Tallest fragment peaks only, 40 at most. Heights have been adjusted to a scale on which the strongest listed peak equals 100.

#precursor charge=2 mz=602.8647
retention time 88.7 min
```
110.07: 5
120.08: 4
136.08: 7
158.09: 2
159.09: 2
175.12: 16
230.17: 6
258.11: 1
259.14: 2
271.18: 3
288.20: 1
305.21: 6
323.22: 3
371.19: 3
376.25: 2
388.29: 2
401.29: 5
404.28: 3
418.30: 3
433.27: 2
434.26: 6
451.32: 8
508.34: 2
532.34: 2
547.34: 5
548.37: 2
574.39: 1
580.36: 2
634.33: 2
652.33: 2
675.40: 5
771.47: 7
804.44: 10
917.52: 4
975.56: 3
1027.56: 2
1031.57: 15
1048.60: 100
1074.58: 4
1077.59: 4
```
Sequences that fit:
1) [TMTpro]-ELQELLR (99%)
Chemical formula: C47[13C]7H94N12[15N]2O16; Monoisotopic mass: 1203.7148 Da; Precursor error: +0.1 ppm; Matched intensity: 28%; From protein: Golgb1 protein (Golgb1, B2RWW2); Protein positions: 1997-2003; Taxon: Mus musculus; Neutral mass: 1203.715 Da; Residues whose order the peaks leave open: none
Fragment ions:
```
110.07: 5 unknown
120.08: 4 unknown
136.08: 7 unknown
158.09: 2 y1-NH3
159.09: 2 unknown
175.12: 16 y1
230.17: 6 unknown
258.11: 1 unknown
259.14: 2 unknown
271.18: 3 y2-NH3
288.20: 1 y2
305.21: 6 intact tag
323.22: 3 unknown
371.19: 3 int LQE
376.25: 2 unknown
388.29: 2 unknown
401.29: 5 y3
404.28: 3 unknown
418.30: 3 unknown
433.27: 2 unknown
434.26: 6 b1
451.32: 8 unknown
508.34: 2 unknown
532.34: 2 unknown
547.34: 5 b2
548.37: 2 unknown
574.39: 1 unknown
580.36: 2 unknown
634.33: 2 unknown
652.33: 2 unknown
675.40: 5 b3
771.47: 7 y6
804.44: 10 b4
917.52: 4 b5
975.56: 3 unknown
1027.56: 2 unknown
1031.57: 15 unknown
1048.60: 100 unknown
1074.58: 4 unknown
1077.59: 4 unknown
```

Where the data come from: The sample was obtained from Mus musculus. Experimental condition: material: chondrocytes; extract: total protein (unenriched); fraction: 02. The protease here was trypsin. The instrument was Orbitrap Fusion Lumos.